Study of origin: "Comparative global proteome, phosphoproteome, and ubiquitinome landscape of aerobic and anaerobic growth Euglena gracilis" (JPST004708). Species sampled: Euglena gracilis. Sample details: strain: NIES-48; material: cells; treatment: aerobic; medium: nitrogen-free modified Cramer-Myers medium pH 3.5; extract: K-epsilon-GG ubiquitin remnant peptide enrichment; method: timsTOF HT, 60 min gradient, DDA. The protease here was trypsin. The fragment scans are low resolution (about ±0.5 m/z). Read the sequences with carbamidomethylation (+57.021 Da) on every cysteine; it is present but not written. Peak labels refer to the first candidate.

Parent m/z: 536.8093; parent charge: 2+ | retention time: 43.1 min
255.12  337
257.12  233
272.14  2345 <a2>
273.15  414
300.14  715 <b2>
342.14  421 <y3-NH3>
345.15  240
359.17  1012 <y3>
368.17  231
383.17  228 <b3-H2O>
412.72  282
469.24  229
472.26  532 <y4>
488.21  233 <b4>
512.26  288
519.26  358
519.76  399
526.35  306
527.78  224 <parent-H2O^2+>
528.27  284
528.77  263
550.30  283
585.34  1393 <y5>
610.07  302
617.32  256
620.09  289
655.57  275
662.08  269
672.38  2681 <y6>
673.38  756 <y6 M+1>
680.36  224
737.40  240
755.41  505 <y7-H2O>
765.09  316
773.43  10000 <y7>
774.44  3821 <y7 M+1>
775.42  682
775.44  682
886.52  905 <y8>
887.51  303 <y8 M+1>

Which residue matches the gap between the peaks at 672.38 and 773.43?
They sit 101.05 apart, and that matches threonine (T) (residue mass 101.05).

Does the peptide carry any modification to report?
No, none to report.

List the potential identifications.
WITSLLPSR (98%)

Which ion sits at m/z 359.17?
The signal at m/z 359.17 corresponds to y3, namely the last 3 residues (PSR), charge 1+.

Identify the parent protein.
40S small subunit ribosomal protein uS8 (A0A7L5NWM3), residues 89 to 97.

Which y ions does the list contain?
y3, y4, y5, y6, y7 and y8.

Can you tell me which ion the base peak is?
At m/z 773.43 the ion is y7, which denotes the last 7 residues (TSLLPSR), charge 1+.